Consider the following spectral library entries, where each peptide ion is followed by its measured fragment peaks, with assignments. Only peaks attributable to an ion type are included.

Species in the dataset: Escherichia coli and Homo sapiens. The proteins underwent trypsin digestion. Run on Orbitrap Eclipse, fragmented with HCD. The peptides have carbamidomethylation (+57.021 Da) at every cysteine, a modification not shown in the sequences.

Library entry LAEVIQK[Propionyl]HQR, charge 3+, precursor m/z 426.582
110.071 : 100 (imm H)
157.134 : 21 (a2)
158.092 : 7 (y1-17)
175.119 : 51 (y1)
185.128 : 13 (b2)
433.255 : 7 (y6^2+)
440.237 : 7 (y3)
624.358 : 9 (y4)
752.416 : 15 (y5)
865.500 : 10 (y6)
Match probability: 90%

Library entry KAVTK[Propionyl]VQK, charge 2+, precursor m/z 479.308
84.044 : 8 (imm Q-17)
84.081 : 100 (imm K-17)
101.071 : 9 (imm Q)
101.107 : 6 (a1)
129.102 : 96 (y1-18)
130.086 : 12 (y1-17)
147.112 : 19 (y1)
183.112 : 8 (b2-17)
200.139 : 7 (b2)
257.161 : 8 (y2-18)
258.145 : 12 (y2-17)
275.171 : 12 (y2)
299.208 : 5 (b3)
374.240 : 8 (y3)
385.245 : 12 (int. VTK[Propionyl])
400.256 : 4 (b4)
456.281 : 5 (int. AVTK[Propionyl])
470.795 : 14 (precursor-17^2+)
558.361 : 6 (y4)
584.377 : 6 (b5)
659.409 : 20 (y5)
683.445 : 7 (b6)
758.477 : 30 (y6)
812.491 : 5 (y7-17)
829.513 : 38 (y7)
Match probability: 90%